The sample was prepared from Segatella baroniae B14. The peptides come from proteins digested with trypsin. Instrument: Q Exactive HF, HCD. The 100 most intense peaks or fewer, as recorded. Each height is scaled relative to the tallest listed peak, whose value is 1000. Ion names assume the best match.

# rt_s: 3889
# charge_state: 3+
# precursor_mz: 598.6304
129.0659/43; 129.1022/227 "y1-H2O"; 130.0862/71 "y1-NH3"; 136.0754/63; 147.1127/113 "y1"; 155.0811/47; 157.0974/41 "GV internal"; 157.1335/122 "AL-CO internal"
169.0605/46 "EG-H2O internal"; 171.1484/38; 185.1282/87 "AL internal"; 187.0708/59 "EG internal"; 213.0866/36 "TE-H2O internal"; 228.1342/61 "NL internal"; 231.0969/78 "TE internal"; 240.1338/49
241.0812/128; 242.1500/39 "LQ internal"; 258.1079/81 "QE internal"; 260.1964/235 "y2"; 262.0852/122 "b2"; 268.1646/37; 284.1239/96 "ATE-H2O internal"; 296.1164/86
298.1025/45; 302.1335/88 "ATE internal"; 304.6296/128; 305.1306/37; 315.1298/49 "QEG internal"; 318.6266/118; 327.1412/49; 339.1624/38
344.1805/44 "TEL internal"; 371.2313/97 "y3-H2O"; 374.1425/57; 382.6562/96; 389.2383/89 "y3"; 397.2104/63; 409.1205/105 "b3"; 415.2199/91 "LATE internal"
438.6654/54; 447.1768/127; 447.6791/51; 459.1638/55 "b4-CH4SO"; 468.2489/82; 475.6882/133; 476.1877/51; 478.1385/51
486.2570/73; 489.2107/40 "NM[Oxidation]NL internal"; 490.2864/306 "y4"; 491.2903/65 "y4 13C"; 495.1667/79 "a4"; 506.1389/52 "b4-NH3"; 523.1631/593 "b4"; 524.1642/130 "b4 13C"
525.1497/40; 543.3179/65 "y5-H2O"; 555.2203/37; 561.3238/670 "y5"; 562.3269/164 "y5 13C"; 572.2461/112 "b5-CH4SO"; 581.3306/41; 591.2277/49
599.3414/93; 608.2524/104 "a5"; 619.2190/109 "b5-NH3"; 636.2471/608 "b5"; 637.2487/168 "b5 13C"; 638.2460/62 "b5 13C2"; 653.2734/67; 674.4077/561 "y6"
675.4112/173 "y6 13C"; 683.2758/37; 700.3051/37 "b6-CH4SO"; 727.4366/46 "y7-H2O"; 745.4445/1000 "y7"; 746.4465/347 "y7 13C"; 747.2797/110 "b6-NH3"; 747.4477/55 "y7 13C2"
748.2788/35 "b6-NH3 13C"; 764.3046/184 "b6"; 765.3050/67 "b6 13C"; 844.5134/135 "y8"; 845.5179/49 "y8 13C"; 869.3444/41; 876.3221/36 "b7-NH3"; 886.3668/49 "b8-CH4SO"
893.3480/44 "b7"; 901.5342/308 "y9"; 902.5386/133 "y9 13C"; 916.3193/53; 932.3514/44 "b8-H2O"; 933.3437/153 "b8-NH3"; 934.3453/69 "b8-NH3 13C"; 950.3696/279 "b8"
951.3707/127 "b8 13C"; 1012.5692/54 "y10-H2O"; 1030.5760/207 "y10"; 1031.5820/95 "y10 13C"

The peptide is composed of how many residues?
Length: 16 residues.

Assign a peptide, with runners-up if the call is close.
M[Oxidation]NM[Oxidation]NLQEGVALATELK - 0.99

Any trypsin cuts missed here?
Missed sites: 0.

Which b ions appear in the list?
b2, b3, b4, b5, b6, b7 and b8.